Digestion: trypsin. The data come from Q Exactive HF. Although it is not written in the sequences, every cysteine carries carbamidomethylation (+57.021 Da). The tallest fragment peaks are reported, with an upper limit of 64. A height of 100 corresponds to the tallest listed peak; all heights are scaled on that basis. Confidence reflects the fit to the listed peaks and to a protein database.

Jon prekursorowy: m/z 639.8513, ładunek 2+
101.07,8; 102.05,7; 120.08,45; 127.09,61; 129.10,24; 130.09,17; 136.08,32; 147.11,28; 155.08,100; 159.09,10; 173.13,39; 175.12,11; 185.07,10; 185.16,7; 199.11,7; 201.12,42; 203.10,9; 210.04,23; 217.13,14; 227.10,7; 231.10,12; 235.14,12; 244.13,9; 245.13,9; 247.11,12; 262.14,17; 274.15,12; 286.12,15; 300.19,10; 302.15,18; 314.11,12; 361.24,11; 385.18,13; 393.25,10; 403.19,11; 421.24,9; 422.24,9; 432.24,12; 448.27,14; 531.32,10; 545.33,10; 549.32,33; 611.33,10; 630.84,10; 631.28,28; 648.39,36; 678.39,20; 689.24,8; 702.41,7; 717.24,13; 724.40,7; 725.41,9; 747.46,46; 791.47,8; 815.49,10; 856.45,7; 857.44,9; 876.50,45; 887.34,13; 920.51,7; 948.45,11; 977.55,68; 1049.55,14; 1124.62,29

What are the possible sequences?
GPFTEVVTSTLK
How sure: 99%
Runners-up: none in contention

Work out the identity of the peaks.
imm. E = 102.05, imm. F = 120.08, a2 = 127.09, y1-H2O = 129.10, y1-NH3 = 130.09, y1 = 147.11, b2 = 155.08, int. VT-CO = 173.13, int. VT = 201.12, int. TE-CO = 203.10, int. PF-CO = 217.13, int. TE = 231.10, int. PF = 245.13, a3 = 274.15, int. VVT = 300.19, b3 = 302.15, y3 = 361.24, b4-H2O = 385.18, b4 = 403.19, y4 = 448.27, y5 = 549.32, prec-H2O^2 = 630.84, y6 = 648.39, y7 = 747.46, y8 = 876.50, y9 = 977.55, y10 = 1124.62

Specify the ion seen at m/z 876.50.
The ion y8 accounts for m/z 876.50: the last 8 residues (EVVTSTLK), charge 1+.